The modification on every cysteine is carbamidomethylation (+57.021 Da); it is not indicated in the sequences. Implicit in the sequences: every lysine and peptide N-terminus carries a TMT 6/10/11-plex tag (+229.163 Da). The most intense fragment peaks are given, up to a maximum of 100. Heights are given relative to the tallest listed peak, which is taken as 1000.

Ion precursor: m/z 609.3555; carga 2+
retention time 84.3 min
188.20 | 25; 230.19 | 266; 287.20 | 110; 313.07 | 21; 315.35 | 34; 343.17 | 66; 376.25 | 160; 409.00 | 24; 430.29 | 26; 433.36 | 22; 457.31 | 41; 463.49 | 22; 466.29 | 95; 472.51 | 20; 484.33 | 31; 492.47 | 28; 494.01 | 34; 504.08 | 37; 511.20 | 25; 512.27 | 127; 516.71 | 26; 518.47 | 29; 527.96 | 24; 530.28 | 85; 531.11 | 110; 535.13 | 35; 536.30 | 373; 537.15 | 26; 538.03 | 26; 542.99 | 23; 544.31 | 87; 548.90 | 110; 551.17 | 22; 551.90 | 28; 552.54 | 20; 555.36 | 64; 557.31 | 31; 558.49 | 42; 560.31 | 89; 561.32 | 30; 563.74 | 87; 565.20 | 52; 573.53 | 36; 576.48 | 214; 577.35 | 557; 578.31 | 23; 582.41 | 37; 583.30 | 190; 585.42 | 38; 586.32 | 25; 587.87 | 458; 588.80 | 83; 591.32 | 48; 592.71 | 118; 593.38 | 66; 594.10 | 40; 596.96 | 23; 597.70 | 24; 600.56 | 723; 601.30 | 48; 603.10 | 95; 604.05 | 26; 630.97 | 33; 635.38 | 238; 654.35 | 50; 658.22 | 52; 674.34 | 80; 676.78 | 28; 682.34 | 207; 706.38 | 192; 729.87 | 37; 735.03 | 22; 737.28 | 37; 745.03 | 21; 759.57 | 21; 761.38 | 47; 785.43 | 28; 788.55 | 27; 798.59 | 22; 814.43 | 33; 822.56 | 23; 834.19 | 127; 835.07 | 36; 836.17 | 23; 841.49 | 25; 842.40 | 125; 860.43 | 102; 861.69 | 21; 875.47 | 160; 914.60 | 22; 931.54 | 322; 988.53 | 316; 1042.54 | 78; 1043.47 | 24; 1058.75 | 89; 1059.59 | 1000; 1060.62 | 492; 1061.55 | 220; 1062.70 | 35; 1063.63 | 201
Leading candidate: GPQAVCK
Certainty: firm
Could also be: none in contention
Mods: only the fixed ones; Error: -3.2 ppm; Matched intensity: 30%; Organism: Rattus norvegicus; Observed mass: 1216.696 Da
Peak labels:
p-H2O++: 600.56
y2: 536.30
y6: 931.54
y3: 635.38
b5: 682.34
y4: 706.38
b4: 583.30
y1: 376.25
b3: 512.27
b6: 842.40
b1: 287.20
y6++: 466.29
a4: 555.36
a5: 654.35
a6: 814.43
a3: 484.33
y2 M+1: 537.15

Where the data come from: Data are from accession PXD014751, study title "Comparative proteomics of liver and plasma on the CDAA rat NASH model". Taxon: Rattus norvegicus. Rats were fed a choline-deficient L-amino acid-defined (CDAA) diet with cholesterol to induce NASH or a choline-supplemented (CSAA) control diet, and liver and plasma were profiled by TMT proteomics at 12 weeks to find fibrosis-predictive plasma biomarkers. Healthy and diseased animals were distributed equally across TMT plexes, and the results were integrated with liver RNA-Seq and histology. Conditions of this sample: strain: Han Wistar (RjHan:WI); time: 12 weeks on diet; diet: CDAA and CSAA animals mixed in one TMT plex. Enzyme used for proteolysis: trypsin. MS/MS on Orbitrap Fusion Lumos, fragmentation by CID. Fragment masses are of low resolution, good to about 0.5 m/z.